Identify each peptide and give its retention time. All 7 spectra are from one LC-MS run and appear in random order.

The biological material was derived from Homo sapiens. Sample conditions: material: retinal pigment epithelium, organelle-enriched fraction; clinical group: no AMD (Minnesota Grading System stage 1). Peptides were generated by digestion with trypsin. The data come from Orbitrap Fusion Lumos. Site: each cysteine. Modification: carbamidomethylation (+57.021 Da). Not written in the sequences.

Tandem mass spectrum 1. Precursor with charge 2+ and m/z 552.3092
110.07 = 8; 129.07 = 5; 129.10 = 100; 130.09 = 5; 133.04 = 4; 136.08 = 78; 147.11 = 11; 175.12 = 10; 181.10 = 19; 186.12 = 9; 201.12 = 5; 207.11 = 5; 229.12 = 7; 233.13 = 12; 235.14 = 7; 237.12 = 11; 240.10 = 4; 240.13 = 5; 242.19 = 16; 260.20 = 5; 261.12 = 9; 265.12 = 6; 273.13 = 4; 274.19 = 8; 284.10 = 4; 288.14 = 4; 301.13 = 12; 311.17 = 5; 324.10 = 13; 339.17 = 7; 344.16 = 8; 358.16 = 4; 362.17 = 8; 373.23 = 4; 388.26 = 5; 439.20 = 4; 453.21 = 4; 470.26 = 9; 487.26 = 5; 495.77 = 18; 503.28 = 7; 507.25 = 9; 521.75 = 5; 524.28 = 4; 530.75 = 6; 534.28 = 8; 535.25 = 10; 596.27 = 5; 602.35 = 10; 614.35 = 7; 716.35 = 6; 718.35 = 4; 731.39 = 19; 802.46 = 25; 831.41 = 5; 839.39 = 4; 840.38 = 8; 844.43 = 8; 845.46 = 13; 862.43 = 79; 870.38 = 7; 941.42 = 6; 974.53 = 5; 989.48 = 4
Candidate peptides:
1. LKMEVDQLK: very strong
Assigned peaks: 147.11: y1 +K, 260.20: y2 +L, 388.26: y3 +Q, 503.28: y4 +D, 602.35: y5 +V, 731.39: y6 +E, 862.43: y7 +M, 495.77: y8²⁺ +K, 242.19: b2 +LK, 373.23: b3 +M, 844.43: b7, 129.10: y1-H2O, 130.09: y1-NH3, 487.26: y8-NH3²⁺
tR = 40.6 min

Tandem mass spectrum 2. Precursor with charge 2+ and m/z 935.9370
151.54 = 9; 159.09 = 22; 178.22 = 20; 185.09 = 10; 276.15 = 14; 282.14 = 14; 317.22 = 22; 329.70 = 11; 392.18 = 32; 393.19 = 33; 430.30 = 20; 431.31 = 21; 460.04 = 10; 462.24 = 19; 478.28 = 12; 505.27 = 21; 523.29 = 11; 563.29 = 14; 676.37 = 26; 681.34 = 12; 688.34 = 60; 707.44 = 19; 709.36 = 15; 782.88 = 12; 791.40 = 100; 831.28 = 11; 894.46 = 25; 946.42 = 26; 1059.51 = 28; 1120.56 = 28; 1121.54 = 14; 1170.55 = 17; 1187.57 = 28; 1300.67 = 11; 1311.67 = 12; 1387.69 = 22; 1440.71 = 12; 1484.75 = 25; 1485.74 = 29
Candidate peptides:
1. DSSPPSLQIEEPEWEK: very strong
Assigned peaks: 276.15: y2 +EK, 462.24: y3 +W, 688.34: y5 +PE, 946.42: y7 +EE, 1059.51: y8 +I, 1187.57: y9 +Q, 1300.67: y10 +L, 1387.69: y11 +S, 1484.75: y12 +P, 791.40: y13²⁺ +P, 1170.55: y9-NH3, 782.88: y13-NH3²⁺, 282.14: SPP internal, 523.29: PPSLQ internal, 159.09: imm. W, 1485.74: y12 isotope
tR = 89.0 min

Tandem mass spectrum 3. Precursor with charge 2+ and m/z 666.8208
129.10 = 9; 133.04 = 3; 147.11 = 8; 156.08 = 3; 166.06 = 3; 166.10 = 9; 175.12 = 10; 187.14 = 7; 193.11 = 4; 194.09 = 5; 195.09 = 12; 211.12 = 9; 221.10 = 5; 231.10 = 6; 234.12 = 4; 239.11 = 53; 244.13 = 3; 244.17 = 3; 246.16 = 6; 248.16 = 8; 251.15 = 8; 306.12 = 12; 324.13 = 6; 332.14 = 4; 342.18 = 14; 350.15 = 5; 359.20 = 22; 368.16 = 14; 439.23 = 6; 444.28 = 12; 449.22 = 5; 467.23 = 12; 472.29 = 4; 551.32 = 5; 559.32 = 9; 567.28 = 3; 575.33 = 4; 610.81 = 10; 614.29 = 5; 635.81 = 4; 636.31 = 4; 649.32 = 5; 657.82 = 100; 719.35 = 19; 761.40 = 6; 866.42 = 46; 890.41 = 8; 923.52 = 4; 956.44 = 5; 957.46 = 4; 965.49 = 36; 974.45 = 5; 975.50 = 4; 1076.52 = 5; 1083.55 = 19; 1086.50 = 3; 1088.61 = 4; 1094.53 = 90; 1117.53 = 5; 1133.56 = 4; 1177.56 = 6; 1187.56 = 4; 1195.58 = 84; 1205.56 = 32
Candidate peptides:
1. HTEVFCSIPSR: very strong
Assigned peaks: 175.12: y1 +R, 359.20: y3 +PS, 472.29: y4 +I, 559.32: y5 +S, 719.35: y6 +C, 866.42: y7 +F, 965.49: y8 +V, 1094.53: y9 +E, 1195.58: y10 +T, 239.11: b2 +HT, 368.16: b3 +E, 467.23: b4 +V, 614.29: b5 +F, 974.45: b8 +CSI, 342.18: y3-NH3, 1076.52: y9-H2O, 1177.56: y10-H2O, 221.10: b2-H2O, 350.15: b3-H2O, 449.22: b4-H2O, 211.12: a2, 439.23: a4, 657.82: p-H2O²⁺, 231.10: TE internal, 133.04: imm. C(cam)
Probably mixed in: AEDKEWMPVTK (2+), giving 147.11: y1, 248.16: y2, 444.28: y4, 575.33: y5, 761.40: y6, 1086.50: b9
tR = 37.8 min

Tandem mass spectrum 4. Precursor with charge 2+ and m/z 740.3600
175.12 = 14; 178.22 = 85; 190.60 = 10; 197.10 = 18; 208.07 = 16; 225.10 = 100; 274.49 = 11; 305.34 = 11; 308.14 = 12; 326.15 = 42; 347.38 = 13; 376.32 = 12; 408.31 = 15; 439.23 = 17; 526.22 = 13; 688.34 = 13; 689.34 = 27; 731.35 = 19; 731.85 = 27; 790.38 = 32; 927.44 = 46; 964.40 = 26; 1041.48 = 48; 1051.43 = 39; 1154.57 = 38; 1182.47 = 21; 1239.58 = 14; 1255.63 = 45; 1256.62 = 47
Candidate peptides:
1. SHTLNHTFFYGR: very strong
Assigned peaks: 175.12: y1 +R, 689.34: y5, 790.38: y6 +T, 927.44: y7 +H, 1041.48: y8 +N, 1154.57: y9 +L, 1255.63: y10 +T, 225.10: b2 +SH, 326.15: b3 +T, 439.23: b4 +L, 308.14: b3-H2O, 197.10: a2, 731.35: p-H2O²⁺, 731.85: p-NH3²⁺, 1256.62: y10 isotope
tR = 36.6 min

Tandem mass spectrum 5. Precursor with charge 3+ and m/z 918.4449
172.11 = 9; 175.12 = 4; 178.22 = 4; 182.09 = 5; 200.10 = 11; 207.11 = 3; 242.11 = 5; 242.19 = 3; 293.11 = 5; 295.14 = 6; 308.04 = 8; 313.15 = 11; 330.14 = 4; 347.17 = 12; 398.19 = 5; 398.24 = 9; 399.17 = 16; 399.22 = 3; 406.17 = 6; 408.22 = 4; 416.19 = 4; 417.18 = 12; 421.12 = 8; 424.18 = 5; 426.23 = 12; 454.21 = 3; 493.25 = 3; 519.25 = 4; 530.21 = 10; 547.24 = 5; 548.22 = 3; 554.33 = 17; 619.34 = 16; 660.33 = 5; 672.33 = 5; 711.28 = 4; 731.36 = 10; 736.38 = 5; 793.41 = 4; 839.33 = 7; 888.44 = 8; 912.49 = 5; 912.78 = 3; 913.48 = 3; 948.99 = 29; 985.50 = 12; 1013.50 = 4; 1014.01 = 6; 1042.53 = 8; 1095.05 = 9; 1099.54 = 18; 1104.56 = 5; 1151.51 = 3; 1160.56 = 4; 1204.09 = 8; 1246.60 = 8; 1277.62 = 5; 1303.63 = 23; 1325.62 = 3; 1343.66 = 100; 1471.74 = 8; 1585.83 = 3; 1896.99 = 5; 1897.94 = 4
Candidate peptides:
1. QAFSMYEPGSALKPFGGPPGDELTTR: very strong
Assigned peaks: 175.12: y1 +R, 619.34: y5, 888.44: y8 +PGD, 985.50: y9 +P, 493.25: y9²⁺, 1042.53: y10 +G, 1099.54: y11 +G, 1246.60: y12 +F, 1343.66: y13 +P, 672.33: y13²⁺, 1471.74: y14 +K, 736.38: y14²⁺, 1896.99: y19, 948.99: y19²⁺, 1013.50: y20²⁺ +E, 1095.05: y21²⁺ +Y, 1160.56: y22²⁺ +M, 1204.09: y23²⁺ +S, 1277.62: y24²⁺ +F, 200.10: b2 +QA, 347.17: b3 +F, 182.09: b2-H2O, 330.14: b3-NH3, 416.19: b4-H2O, 417.18: b4-NH3, 547.24: b5-H2O, 548.22: b5-NH3, 711.28: b6-NH3, 839.33: b7-H2O, 172.11: a2, 912.78: p-NH3³⁺, 242.11: PGS internal, 242.19: LK internal, 293.11: YE internal, 313.15: PGSA internal, 426.23: PGSAL internal, 554.33: PGSALK internal, 1014.01: y20²⁺ isotope
tR = 105.7 min

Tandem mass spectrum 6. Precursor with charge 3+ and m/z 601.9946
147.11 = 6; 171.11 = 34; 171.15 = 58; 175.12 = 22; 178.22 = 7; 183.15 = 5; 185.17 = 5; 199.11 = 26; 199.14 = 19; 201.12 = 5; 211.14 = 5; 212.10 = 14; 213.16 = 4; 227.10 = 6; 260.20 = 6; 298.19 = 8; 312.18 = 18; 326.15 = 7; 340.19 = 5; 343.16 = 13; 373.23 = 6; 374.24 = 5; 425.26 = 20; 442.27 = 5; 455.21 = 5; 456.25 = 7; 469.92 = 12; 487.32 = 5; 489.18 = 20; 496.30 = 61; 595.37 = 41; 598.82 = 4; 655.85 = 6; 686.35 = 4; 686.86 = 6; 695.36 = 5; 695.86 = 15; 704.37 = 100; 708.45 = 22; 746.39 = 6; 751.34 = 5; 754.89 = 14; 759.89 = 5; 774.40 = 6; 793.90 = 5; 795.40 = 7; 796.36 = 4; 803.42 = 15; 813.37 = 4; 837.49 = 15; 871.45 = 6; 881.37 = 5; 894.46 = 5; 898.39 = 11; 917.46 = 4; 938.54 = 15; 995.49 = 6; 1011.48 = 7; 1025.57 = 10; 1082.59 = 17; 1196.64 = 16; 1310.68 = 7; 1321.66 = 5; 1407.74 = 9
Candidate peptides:
1. VVPTPNNGSTELVALHR: very strong
Assigned peaks: 175.12: y1 +R, 312.18: y2 +H, 425.26: y3 +L, 496.30: y4 +A, 595.37: y5 +V, 298.19: y5²⁺, 708.45: y6 +L, 837.49: y7 +E, 938.54: y8 +T, 1025.57: y9 +S, 1082.59: y10 +G, 1196.64: y11 +N, 598.82: y11²⁺, 1310.68: y12 +N, 655.85: y12²⁺, 1407.74: y13 +P, 704.37: y13²⁺, 754.89: y14²⁺ +T, 803.42: y15²⁺ +P, 199.14: b2 +VV, 695.36: y13-H2O²⁺, 695.86: y13-NH3²⁺, 171.15: a2, 171.11: VA internal, 185.17: LV-CO internal, 199.11: PT internal, 212.10: PN internal, 213.16: LV internal, 326.15: PNN internal
tR = 55.7 min

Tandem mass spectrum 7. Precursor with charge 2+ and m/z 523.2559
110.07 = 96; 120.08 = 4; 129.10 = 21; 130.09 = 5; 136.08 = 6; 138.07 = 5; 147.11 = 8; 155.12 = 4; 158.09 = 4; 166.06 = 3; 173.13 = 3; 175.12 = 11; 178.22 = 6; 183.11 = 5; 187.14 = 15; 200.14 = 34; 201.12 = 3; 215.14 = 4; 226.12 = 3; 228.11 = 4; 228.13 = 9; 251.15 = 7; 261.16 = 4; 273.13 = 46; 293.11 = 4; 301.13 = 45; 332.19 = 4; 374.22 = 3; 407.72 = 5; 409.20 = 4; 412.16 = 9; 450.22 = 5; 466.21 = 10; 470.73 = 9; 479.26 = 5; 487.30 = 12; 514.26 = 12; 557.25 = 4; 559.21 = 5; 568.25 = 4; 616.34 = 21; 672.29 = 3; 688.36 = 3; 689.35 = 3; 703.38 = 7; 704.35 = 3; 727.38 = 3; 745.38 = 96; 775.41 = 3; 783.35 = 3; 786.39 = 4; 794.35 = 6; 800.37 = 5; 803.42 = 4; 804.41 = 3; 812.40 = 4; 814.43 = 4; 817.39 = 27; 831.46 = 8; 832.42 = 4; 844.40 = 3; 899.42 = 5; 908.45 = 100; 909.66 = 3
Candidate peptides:
1. HYEELQAR: very strong
Assigned peaks: 175.12: y1 +R, 374.22: y3 +QA, 487.30: y4 +L, 616.34: y5 +E, 745.38: y6 +E, 908.45: y7 +Y, 301.13: b2 +HY, 559.21: b4 +EE, 672.29: b5 +L, 158.09: y1-NH3, 727.38: y6-H2O, 412.16: b3-H2O, 273.13: a2, 514.26: p-H2O²⁺, 293.11: YE internal, 110.07: imm. H, 136.08: imm. Y
tR = 23.8 min